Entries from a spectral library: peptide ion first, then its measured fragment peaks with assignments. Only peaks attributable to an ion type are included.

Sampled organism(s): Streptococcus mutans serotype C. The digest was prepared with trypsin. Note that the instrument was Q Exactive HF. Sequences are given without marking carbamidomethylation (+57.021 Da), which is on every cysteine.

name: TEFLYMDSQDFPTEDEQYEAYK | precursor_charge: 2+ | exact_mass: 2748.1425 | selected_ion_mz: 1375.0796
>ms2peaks
203.102(184) "a2"
231.096(862) "b2"
233.164(68) "FL-CO internal"
261.159(121) "FL internal"
277.118(59) "EF internal"
310.174(120) "y2"
364.147(65) "YEA internal"
378.165(999) "b3"
381.213(247) "y3"
390.201(76) "EFL internal"
410.139(98) "YMD internal"
424.220(69) "FLY internal"
463.254(83) "a4"
473.235(93) "b4-H2O"
491.249(286) "b4"
510.255(111) "y4"
636.298(107) "b5-H2O"
654.309(120) "b5"
673.311(227) "y5"
700.274(65) "PTEDEQ internal"
784.343(120) "y6-NH3"
930.402(188) "y7"
1045.449(170) "y8"
1354.583(83) "y11-H2O"
1372.590(899) "y11"
1519.653(338) "y12"
1634.666(73) "y13"
1849.759(91) "y15"
Match confidence: firm

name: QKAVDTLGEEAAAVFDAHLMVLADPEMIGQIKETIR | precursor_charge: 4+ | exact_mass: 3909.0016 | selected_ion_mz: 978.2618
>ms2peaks
311.170(122) "b3-NH3"
328.197(235) "b3"
344.199(43) "LMV internal"
358.142(89) "PEM internal"
387.190(41) "AVDT internal"
389.248(112) "y3"
409.253(40) "b4-H2O"
410.239(160) "b4-NH3"
427.265(76) "b4"
472.780(187) "y8²⁺"
518.295(175) "y4"
524.283(119) "b5-H2O"
525.268(110) "b5-NH3"
529.321(95) "y9²⁺"
594.842(136) "y10²⁺"
646.388(256) "y5"
707.889(854) "y12²⁺"
738.408(103) "b7-H2O"
739.395(90) "b7-NH3"
756.405(80) "y13-H2O²⁺"
759.473(220) "y6"
814.392(95) "b16-H2O²⁺"
857.457(89) "y15²⁺"
887.533(139) "y7"
906.999(121) "y16²⁺"
918.946(123) "b18-NH3²⁺"
944.551(999) "y8"
972.517(197) "y17²⁺"
973.753(70) "prec-H2O⁴⁺"
973.999(244) "prec-NH3⁴⁺"
974.246(288) "prec-NH3⁴⁺ M+1"
975.478(69) "b19-NH3²⁺"
1029.062(150) "y18²⁺"
1040.997(77) "b20-NH3²⁺"
1057.636(362) "y9"
1090.536(95) "b21-NH3²⁺"
1097.591(133) "y19²⁺"
1099.053(71) "b21²⁺"
1125.542(40) "b11-NH3"
1155.588(42) "b22²⁺"
1188.675(240) "y10"
1190.632(80) "y21²⁺"
1191.106(75) "b23²⁺"
1196.581(63) "b12-NH3"
1213.600(104) "b12"
1239.635(168) "b24-H2O²⁺"
1240.116(263) "b24-NH3²⁺"
1248.612(113) "b24²⁺"
1264.149(164) "y22²⁺"
1267.607(82) "b13-NH3"
1284.634(88) "b13"
1317.719(53) "y11"
1318.711(70) "y11 M+1"
1349.202(108) "y24²⁺"
1353.155(69) "b26-NH3²⁺"
1414.773(791) "y12"
1418.677(76) "b27-NH3²⁺"
1420.227(98) "y26²⁺"
1529.804(206) "y13"
1530.783(157) "b15"
1600.819(165) "y14"
1628.753(82) "b16-NH3"
1699.795(41) "b17-NH3"
1713.889(108) "y15"
1716.848(39) "b17"
1944.008(42) "y17"
Match confidence: firm

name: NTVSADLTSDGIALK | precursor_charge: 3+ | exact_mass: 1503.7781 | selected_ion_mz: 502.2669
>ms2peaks
129.102(214) "y1-H2O"
130.086(136) "y1-NH3"
147.113(228) "y1"
188.104(186) "a2"
198.087(132) "b2-H2O"
216.098(293) "b2"
242.150(95) "GIA internal"
260.087(56) "SDG internal"
260.197(167) "y2"
274.103(205) "SAD internal"
297.155(202) "b3-H2O"
298.140(52) "b3-NH3"
315.166(129) "b3"
331.233(266) "y3"
357.177(92) "DGIA internal"
373.171(138) "VSAD internal"
384.187(61) "b4-H2O"
387.188(45) "SADL internal"
402.200(49) "b4"
455.226(48) "b5-H2O"
456.209(65) "b5-NH3"
570.251(98) "b6-H2O"
588.260(117) "b6"
616.367(289) "y6"
684.322(42) "b7-NH3"
703.397(999) "y7"
804.446(248) "y8"
1014.545(66) "y10-H2O"
1032.566(75) "y10"
Match confidence: firm

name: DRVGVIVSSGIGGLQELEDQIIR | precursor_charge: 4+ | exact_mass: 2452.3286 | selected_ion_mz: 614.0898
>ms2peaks
171.113(99) "GI internal"
175.118(485) "y1"
228.134(278) "GIG internal"
245.075(111) "ED internal"
401.288(111) "y3"
527.292(527) "b5"
529.344(179) "y4"
640.377(999) "b6"
644.370(384) "y5"
755.409(112) "y6-H2O"
886.495(427) "y7"
970.525(343) "b10"
1015.539(511) "y8"
1370.727(116) "y12"
Match confidence: firm

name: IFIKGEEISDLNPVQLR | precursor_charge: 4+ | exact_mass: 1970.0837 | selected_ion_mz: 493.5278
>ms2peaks
158.093(76) "y1-NH3"
169.133(114) "PV-CO internal"
173.129(72) "IS-CO internal"
175.119(342) "y1"
197.129(79) "PV internal"
201.124(70) "IS internal"
233.165(317) "a2"
261.160(195) "b2"
288.205(58) "y2"
306.695(307) "y5²⁺"
398.252(57) "y3-H2O"
399.239(93) "y3-NH3"
416.259(619) "y3"
515.329(312) "y4"
612.382(999) "y5"
817.442(276) "b7"
930.526(64) "b8"
1132.582(267) "b10"
Match confidence: firm